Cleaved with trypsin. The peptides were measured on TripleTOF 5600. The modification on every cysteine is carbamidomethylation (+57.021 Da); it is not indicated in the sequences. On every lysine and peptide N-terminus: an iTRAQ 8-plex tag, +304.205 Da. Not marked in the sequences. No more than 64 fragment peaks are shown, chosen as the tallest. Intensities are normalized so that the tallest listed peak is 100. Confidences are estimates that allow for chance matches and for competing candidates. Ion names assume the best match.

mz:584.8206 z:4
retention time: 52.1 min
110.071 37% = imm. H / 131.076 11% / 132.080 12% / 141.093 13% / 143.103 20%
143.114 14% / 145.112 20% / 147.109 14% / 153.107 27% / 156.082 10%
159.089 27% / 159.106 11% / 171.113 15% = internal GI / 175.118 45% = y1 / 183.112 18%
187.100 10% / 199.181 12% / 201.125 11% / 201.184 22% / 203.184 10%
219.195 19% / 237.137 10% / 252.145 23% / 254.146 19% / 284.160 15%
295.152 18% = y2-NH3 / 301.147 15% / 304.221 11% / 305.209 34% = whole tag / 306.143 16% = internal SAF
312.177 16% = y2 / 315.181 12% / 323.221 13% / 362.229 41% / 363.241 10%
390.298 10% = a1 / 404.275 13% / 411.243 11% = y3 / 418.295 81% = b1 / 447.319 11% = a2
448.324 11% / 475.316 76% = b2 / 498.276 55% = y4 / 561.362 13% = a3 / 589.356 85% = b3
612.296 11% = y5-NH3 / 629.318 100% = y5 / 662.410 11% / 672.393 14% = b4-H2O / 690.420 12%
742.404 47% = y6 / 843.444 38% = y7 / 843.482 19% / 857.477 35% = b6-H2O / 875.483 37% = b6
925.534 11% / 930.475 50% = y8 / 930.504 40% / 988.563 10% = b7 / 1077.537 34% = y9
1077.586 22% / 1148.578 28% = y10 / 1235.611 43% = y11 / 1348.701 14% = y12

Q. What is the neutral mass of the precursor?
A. 2335.253 Da, where the mass equals 4 times (m/z − 1.00728).

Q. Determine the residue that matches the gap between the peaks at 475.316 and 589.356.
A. The spacing of 114.040 matches asparagine (N), whose residue mass is 114.043.

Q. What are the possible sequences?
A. LGNTQGIISAFSTIMSVHR
Confidence: very strong